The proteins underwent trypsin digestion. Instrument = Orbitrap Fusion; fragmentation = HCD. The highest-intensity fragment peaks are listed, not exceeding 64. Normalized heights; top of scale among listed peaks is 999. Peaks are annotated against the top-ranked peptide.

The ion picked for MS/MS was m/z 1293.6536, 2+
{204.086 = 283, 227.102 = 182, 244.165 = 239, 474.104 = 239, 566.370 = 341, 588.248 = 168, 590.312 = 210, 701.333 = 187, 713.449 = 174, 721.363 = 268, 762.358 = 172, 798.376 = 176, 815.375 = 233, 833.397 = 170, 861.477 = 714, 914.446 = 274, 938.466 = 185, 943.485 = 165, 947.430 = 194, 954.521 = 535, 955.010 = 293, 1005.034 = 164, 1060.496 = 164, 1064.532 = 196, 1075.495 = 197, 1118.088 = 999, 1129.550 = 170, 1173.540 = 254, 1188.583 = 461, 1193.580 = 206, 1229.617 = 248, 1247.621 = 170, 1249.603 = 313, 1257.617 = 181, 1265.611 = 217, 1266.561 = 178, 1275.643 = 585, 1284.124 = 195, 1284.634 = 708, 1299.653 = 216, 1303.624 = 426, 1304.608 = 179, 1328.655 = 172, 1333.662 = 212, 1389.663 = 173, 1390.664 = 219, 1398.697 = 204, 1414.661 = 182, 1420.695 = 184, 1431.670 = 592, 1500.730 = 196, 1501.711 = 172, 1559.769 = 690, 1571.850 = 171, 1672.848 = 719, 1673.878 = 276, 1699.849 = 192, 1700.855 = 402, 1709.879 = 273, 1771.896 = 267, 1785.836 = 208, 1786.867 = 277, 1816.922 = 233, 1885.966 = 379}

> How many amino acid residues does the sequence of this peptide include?
Length: 22 residues.

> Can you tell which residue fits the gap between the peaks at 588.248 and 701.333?
The interval measures 113.085 and matches leucine or isoleucine (L/I), residue mass 113.084.

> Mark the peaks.
588.248 b5, 701.333 b6, 762.358 y6, 815.375 b7, 833.397 y7, 914.446 b8, 943.485 y16^2, 947.430 y8, 1064.532 y18^2, 1075.495 y9, 1188.583 y10, 1193.580 y20^2, 1284.634 precursor-H2O^2, 1303.624 y11, 1398.697 b12, 1414.661 y12-NH3, 1431.670 y12, 1559.769 y13, 1672.848 y14, 1771.896 y15, 1885.966 y16

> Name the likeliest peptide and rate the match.
VTEEEINVLKQDLQNALEESER, near certain

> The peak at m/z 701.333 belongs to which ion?
Ion b6 is the peak at m/z 701.333: the first 6 residues (VTEEEI), charge 1+.

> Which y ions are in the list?
y6, y7, y8, y9, y10, y11, y12, y13, y14, y15, y16, y18 and y20.